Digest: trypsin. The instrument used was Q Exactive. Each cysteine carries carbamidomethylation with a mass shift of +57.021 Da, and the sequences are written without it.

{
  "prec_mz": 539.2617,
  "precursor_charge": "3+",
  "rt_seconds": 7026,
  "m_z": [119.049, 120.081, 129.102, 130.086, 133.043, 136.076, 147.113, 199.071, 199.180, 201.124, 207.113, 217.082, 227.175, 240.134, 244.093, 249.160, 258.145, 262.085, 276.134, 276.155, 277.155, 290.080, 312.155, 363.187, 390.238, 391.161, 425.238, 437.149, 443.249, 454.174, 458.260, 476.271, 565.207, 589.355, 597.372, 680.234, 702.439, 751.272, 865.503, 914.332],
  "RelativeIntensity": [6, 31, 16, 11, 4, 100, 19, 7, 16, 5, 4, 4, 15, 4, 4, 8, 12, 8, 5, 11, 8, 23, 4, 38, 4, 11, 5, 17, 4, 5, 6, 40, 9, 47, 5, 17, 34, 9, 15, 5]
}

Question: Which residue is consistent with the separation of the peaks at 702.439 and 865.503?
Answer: Observed difference: 163.064. Matching residue: tyrosine (Y). Residue mass: 163.063.

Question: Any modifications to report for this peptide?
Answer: No modification to report.

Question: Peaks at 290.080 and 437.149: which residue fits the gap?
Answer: The peaks are 147.069 apart, matching phenylalanine (F) with residue mass 147.068.

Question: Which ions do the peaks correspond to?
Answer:
147.113  y1 +K
276.155  y2 +E
363.187  y3 +S
476.271  y4 +L
589.355  y5 +L
702.439  y6 +L
865.503  y7 +Y
290.080  b2 +CE
437.149  b3 +F
565.207  b4 +Q
680.234  b5 +D
751.272  b6 +A
914.332  b7 +Y
129.102  y1-H2O
130.086  y1-NH3
258.145  y2-H2O
458.260  y4-H2O
133.043  a1
262.085  a2
199.071  int(SE-H2O)
199.180  int(LL-CO)
201.124  int(LS)
217.082  int(SE)
227.175  int(LL)
244.093  int(QD)
249.160  int(YL-CO)
276.134  int(FQ)
277.155  int(YL)
390.238  int(YLL)
391.161  int(FQD)
443.249  int(LLSE)
120.081  imm. F
136.076  imm. Y

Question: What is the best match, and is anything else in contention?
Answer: CEFQDAYLLLSEK, 99%